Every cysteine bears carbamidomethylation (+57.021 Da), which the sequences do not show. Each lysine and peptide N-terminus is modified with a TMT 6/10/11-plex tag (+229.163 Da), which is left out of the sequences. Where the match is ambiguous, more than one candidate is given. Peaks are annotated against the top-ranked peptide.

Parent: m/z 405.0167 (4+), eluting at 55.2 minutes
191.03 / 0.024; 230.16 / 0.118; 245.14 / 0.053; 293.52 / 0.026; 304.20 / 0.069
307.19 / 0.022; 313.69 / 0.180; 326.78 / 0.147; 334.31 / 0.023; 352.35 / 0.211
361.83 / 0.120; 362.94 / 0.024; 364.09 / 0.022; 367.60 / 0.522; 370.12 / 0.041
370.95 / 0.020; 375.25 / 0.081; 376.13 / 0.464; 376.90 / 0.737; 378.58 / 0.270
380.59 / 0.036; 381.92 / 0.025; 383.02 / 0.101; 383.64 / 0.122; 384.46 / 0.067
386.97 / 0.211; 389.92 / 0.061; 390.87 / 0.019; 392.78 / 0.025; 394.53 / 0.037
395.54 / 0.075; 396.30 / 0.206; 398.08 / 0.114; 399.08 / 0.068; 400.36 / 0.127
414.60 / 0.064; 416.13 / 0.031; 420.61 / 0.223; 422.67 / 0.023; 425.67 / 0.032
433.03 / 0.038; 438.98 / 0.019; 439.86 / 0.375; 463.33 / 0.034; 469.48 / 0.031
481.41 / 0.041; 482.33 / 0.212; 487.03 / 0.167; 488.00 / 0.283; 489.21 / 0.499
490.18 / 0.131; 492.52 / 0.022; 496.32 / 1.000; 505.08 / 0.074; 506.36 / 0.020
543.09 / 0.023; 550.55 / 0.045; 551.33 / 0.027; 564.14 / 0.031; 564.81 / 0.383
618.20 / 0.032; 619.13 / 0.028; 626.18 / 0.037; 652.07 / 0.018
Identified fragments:
* 313.69 = y3++
* 376.13 = y1
* 376.90 = b5+++
* 439.86 = b3++
* 489.21 = y2
* 490.18 = y2 isotope
* 496.32 = b4++
* 564.81 = b5++
Suggested sequence: KYQIHLK
Conf.: very likely
Modifications: only the fixed ones
Formula: C68[13C]12H132N15[15N]3O16
Calculated monoisotopic mass: 1616.0382 Da
Explained intensity: 45%
Bond coverage: 4 of 6
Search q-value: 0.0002
Protein match: Transcription factor E2F4 (E2f4, Q8R0K9)
Protein's organism: Mus musculus
Precursor neutral mass: 1616.038 Da
Order taken from the database: K1-Q3

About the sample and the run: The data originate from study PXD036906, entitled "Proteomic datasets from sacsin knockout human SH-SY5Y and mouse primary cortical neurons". The sample under study is from Mus musculus. Enzyme: trypsin. For these spectra the fragmentation method was CID. Expect fragment mass errors of up to 0.5 m/z.